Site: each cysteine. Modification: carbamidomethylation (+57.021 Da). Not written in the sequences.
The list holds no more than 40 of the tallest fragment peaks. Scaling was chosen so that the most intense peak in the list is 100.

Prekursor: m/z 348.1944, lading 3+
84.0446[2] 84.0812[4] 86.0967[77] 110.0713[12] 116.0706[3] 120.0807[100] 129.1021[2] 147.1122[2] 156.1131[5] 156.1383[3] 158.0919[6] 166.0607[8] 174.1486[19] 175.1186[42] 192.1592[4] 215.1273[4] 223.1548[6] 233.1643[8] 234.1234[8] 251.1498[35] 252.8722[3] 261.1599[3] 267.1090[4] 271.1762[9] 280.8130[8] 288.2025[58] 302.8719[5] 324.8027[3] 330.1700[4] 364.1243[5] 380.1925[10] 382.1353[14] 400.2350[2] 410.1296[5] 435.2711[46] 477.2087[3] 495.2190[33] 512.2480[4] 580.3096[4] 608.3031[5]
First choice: LHEDIFLR
Match confidence: firm
Molecular formula: C48H75N13O13
Error: +0.6 ppm
Cleavages seen: 6 of 7
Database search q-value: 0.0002
Protein match: Aminoacylase-1 (Acy1, Q99JW2)
Ions assigned:
| m/z | ion |
|---|---|
| 175.1186 | y1+ |
| 288.2025 | y2+ |
| 435.2711 | y3+ |
| 251.1498 | b2+ |
| 380.1925 | b3+ |
| 495.2190 | b4+ |
| 608.3031 | b5+ |
| 158.0919 | y1-NH3+ |
| 271.1762 | y2-NH3+ |
| 477.2087 | b4-H2O+ |
| 223.1548 | a2+ |
| 580.3096 | a5+ |
| 233.1643 | internal-IF-CO |
| 261.1599 | internal-IF |
| 267.1090 | internal-HE |
| 364.1243 | internal-HED-H2O |
| 382.1353 | internal-HED |
| 84.0446 | E-H2O immonium |
| 86.0967 | L/I immonium |
| 110.0713 | H immonium |
| 120.0807 | F immonium |

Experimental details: Biological source: Mus musculus. Sample details: genotype: wild type; treatment: IgG control pull-down. Protein cleavage by trypsin. Fragmentation was carried out by HCD, with Q Exactive as the instrument.